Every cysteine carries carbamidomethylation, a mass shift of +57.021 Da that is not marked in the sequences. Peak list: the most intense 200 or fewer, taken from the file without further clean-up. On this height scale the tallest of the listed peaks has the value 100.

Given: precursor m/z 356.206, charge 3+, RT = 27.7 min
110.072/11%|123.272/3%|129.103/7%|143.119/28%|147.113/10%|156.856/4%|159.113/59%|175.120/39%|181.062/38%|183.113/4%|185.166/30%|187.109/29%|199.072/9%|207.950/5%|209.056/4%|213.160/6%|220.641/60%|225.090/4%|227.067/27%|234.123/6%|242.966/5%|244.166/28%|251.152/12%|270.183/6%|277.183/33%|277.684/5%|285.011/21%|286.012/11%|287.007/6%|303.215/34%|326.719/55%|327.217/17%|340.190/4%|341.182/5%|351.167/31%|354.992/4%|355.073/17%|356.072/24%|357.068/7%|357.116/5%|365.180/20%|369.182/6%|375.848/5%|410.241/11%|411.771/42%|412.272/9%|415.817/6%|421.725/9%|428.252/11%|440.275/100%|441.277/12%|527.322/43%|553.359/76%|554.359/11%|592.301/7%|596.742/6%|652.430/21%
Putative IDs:
  EDGLVLHKR - almost certain
PTMs: none
Protein: tRNA dimethylallyltransferase (TRIT1, Q9H3H1)
Residues: 157-165
Organism: Homo sapiens
Measured neutral mass: 1065.596 Da
What each peak is: 110.07 -> imm(H); 175.12 -> y1; 185.17 -> LV-CO internal; 213.16 -> LV internal; 220.64 -> y3^2+; 227.07 -> b2-H2O; 251.15 -> LH internal; 270.18 -> GLV internal; 277.18 -> y4^2+; 277.68 -> y4^2+ isotope; 303.22 -> y2; 326.72 -> y5^2+; 327.22 -> y5^2+ isotope; 411.77 -> y7^2+; 412.27 -> y7^2+ isotope; 440.28 -> y3; 441.28 -> y3 isotope; 553.36 -> y4; 554.36 -> y4 isotope; 652.43 -> y5

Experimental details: The sample comes from Homo sapiens. Digestion: trypsin. Frag. method: HCD.